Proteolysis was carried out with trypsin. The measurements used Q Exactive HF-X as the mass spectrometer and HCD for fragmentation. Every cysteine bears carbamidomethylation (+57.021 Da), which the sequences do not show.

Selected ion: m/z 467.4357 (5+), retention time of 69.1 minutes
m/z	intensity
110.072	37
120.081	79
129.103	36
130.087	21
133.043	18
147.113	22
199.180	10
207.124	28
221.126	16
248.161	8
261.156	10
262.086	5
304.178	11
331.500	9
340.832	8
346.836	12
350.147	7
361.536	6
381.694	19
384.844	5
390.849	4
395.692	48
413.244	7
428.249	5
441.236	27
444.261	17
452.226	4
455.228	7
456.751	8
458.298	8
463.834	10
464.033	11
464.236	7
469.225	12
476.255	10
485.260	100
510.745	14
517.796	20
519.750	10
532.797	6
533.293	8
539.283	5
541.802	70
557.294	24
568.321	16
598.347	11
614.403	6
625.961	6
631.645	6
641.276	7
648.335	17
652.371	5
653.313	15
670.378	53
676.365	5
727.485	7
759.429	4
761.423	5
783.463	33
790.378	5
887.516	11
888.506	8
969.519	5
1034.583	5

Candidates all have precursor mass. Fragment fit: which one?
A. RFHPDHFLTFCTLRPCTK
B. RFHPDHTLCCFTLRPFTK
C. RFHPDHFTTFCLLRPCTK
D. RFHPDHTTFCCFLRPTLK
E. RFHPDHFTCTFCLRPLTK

Answer: E (RFHPDHFTCTFCLRPLTK). Matched b and y ions stand at 10 for A, 9 for B, 15 for C, 15 for D and 21 for E.

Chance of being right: 0.99
Ion assignments: 110.072: immonium H | 120.081: immonium F | 129.103: y1-H2O | 130.087: y1-NH3 | 133.043: immonium C(cam) | 147.113: y1 | 248.161: y2 | 262.086: internal TC | 304.178: b2 | 346.836: b8^3+ | 350.147: internal HPD | 395.692: b6^2+ | 413.244: a3 | 441.236: b3 | 444.261: y7^2+ | 458.298: y4 | 463.834: p-H2O^5+ | 464.033: p-NH3^5+ | 464.236: p-NH3^5+ 13C | 469.225: b7^2+ | 510.745: b8-H2O^2+ | 517.796: y8^2+ | 519.750: b8^2+ | 568.321: y9^2+ | 614.403: y5 | 625.961: b14^3+ | 631.645: y15^3+ | 648.335: y10^2+ | 653.313: b5 | 727.485: y6 | 790.378: b6 | 887.516: y7 | 1034.583: y8
Further peaks fit a co-eluting peptide: KGLEELLIGGSHLKENK, 4+, precursor 467.02. Ions: 261.156: y2 | 428.249: b4 | 557.294: b5 | 670.378: b6 | 783.463: b7 | 969.519: y9